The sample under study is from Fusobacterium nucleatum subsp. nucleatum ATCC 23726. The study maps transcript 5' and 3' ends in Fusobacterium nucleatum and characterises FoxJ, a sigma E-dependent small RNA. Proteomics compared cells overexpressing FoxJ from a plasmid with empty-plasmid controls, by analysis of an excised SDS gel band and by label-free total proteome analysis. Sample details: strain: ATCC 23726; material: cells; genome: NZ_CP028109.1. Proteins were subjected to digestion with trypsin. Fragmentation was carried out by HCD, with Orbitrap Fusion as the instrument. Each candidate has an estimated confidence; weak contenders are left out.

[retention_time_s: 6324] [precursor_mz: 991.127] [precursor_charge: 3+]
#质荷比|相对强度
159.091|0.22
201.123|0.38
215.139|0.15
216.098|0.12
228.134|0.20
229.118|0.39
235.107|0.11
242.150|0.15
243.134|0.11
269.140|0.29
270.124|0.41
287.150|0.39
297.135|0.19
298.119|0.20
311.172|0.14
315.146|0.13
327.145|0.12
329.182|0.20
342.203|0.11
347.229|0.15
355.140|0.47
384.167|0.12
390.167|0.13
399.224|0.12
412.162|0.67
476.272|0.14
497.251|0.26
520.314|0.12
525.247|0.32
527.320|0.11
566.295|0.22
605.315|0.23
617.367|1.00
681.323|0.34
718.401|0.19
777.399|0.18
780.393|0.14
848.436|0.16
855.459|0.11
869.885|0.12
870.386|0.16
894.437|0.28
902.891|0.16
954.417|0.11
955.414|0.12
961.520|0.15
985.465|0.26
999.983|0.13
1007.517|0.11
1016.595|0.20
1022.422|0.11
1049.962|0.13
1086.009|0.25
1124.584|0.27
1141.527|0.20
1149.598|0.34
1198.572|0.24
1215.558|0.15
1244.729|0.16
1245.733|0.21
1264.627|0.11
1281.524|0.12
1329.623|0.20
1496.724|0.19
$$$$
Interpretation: QWGGLMQGDEAYAGSRN(deam)FFHLEETVK 85%
Chemical formula: C132H191N35O42S | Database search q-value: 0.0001 | Source protein: Tyrosine phenol-lyase (tpl, Q8RHM6) | Location: 63-88 | Organism: Fusobacterium nucleatum | Order not fixed by the main ion series: Q1-W2, G3-L5, M6-Q7, G8-D9, E10-R16, T24-K26
Peaks accounted for:
imm(W)	159.09
int. TV	201.12
int. LE-CO	215.14
int. AGS	216.10
int. GGL	228.13
int. AY	235.11
int. LE	243.13
a2	287.15
b2-H2O	297.14
b2-NH3	298.12
b2	315.15
y3	347.23
b3-NH3	355.14
b4-NH3	412.16
y4	476.27
b5-NH3	525.25
y9-H2O²⁺	566.30
y5	605.32
y6	718.40
y7	855.46
b17-H2O²⁺	902.89
b9-H2O	955.41
y17²⁺	999.98
b19-H2O²⁺	1049.96
y19²⁺	1086.01
y20-NH3²⁺	1141.53
y9	1149.60
y21²⁺	1215.56
y10	1264.63